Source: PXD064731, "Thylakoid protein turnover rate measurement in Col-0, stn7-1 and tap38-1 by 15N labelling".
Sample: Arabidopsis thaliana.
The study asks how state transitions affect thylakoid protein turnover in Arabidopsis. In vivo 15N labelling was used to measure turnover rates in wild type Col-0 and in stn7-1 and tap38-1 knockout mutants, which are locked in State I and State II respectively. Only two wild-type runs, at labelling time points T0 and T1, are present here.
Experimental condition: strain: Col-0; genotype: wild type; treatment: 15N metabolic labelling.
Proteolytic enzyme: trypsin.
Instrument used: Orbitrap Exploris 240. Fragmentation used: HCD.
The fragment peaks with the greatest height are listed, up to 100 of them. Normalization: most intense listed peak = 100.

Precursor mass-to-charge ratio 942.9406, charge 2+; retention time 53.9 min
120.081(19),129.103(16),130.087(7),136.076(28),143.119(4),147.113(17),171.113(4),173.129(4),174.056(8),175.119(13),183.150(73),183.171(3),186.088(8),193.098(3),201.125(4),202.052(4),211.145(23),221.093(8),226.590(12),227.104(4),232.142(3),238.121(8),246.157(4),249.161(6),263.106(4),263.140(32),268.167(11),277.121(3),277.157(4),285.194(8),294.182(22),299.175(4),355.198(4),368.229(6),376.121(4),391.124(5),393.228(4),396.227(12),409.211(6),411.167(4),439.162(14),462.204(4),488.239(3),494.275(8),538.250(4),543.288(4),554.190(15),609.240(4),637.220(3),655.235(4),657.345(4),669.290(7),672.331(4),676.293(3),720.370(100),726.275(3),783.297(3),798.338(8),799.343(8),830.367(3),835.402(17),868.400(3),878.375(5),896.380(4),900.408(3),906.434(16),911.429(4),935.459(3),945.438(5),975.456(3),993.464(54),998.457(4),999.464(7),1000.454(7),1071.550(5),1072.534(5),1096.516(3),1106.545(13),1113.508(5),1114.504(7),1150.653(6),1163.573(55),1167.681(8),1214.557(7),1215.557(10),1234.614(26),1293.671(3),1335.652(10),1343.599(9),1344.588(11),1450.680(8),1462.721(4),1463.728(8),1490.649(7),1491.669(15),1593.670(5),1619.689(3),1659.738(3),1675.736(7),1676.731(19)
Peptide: PIGQFETNSIEMEDFK - 99%
Modifications: none
Chemical formula: C83H125N19O29S
Monoisotopic mass: 1883.8611 Da
Error: +2.9 ppm
Cleavages seen: 13 of 15
Residues whose order the peaks leave open: P1-I2, T7-N8
Peaks accounted for: 120.081 is immonium F, 129.103 is y1-H2O, 130.087 is y1-NH3, 147.113 is y1, 183.150 is a2, 211.145 is b2, 268.167 is b3, 277.157 is y2-NH3, 294.182 is y2, 299.175 is internal-IGQ, 368.229 is a4, 376.121 is internal-MED, 396.227 is b4, 409.211 is y3, 462.204 is internal-GQFE, 538.250 is y4, 543.288 is b5, 669.290 is y5, 672.331 is b6, 798.338 is y6, 911.429 is y7, 998.457 is y8